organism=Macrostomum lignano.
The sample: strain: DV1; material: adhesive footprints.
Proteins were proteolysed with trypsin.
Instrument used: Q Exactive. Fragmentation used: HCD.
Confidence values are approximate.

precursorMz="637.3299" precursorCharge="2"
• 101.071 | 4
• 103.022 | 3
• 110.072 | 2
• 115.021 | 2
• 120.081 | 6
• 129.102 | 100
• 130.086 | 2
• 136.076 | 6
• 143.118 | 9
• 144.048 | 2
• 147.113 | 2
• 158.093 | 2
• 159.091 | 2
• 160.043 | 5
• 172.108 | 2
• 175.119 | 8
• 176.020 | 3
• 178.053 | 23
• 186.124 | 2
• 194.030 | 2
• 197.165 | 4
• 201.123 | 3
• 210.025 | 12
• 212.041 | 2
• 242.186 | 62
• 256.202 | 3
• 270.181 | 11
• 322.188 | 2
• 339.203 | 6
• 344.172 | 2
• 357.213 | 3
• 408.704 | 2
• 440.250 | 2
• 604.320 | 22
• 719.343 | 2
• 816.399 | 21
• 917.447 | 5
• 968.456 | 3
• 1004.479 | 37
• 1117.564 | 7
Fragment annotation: 175.119 [y1], 604.320 [y5], 719.343 [y6], 816.399 [y7], 408.704 [y7++], 917.447 [y8], 1004.479 [y9], 1117.564 [y10], 270.181 [b2], 357.213 [b3], 158.093 [y1-NH3], 344.172 [y2-NH3], 339.203 [b3-H2O], 440.250 [b4-H2O], 129.102 [a1], 242.186 [a2], 201.123 [int(LS)], 159.091 [immonium W]
Proposed peptide: [Carbamidomethyl]-VLSTPDGSVWR
Confidence: very likely, 85%
Alternative assignments: another sequence or form [long shot, 15%]
Formula: C56H88N16O18
Theoretical neutral mass: 1272.6463 Da
Mass error: -0.8 ppm
Bond coverage: 7 of 10
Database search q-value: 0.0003
Neutral mass: 1272.645 Da